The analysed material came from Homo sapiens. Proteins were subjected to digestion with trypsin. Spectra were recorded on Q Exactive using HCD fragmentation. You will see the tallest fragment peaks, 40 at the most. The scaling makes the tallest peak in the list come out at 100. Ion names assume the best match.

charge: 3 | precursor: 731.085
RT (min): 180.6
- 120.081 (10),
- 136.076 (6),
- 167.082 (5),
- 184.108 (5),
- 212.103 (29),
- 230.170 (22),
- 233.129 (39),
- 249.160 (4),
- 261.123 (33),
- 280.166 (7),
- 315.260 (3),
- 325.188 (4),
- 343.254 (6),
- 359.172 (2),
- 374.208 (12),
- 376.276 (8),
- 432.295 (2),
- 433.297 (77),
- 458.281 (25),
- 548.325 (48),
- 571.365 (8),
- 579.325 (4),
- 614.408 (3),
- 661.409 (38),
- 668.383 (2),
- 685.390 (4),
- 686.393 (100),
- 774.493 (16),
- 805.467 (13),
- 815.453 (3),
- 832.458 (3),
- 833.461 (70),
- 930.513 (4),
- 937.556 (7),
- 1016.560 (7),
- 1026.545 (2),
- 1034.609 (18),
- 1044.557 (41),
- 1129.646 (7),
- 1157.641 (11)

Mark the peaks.
y1 +K[TMT6plex] 376.276; y2 +G 433.297; y3 +D 548.325; y4 +L 661.409; y5 +L 774.493; y6 +Y 937.556; y7 +P 1034.609; b1 +[TMT6plex]-L 343.254; b2 +D 458.281; b3 +L 571.365; b4 +D 686.393; b5 +F 833.461; b6 +P 930.513; b7 +N 1044.557; b8 +L 1157.641; b4-H2O 668.383; b5-H2O 815.453; b7-H2O 1026.545; a1 315.260; a5 805.467; a7 1016.560; a8 1129.646; int PN-CO 184.108; int PN 212.103; int PY-CO 233.129; int PY 261.123; int PNL 325.188; int FPN 359.172; int LPY 374.208; imm(F) 120.081; imm(Y) 136.076; intact tag 230.170

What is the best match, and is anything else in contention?
[TMT6plex]-LDLDFPNLPYLLDGK[TMT6plex] (99%)

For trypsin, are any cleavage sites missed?
None.

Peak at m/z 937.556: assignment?
m/z 937.556 represents y6, namely the last 6 residues (YLLDGK), charge 1+.